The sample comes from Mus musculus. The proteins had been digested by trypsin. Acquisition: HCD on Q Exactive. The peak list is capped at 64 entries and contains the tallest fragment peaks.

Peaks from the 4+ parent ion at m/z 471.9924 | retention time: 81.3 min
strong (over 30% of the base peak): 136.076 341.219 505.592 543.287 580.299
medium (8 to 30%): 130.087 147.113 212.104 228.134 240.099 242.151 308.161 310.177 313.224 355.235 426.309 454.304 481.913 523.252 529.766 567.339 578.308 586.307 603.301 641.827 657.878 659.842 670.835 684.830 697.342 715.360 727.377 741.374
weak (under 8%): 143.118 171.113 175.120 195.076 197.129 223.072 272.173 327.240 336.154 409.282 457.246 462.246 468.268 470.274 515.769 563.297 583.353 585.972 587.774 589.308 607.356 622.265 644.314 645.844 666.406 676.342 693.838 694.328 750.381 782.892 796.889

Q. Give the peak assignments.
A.
147.113,y(1)
310.177,y(2)
457.246,y(3)
523.252,y(8)++
587.774,y(9)++
644.314,y(10)++
481.913,y(11)+++
505.592,y(12)+++
543.287,y(13)+++
585.972,y(14)+++
130.087,y(1)-NH3
240.099,b(2)-H2O
641.827,b(11)-NH3++
242.151,QL internal
470.274,ARLE internal
136.076,immonium Y

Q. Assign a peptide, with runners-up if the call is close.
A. EQLARLEERSSEFYK (very strong, 99%)

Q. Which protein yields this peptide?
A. MICOS complex subunit Mic19 (Chchd3, Q9CRB9), residues 143 to 157.

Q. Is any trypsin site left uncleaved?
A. Yes: after R5 and R9 (2 in all).

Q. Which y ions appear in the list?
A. y1, y2, y3, y8, y9, y10, y11, y12, y13 and y14.

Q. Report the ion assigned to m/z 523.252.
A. mz=523.252; ion=y(8)++; description=the last 8 residues (ERSSEFYK), charge 2+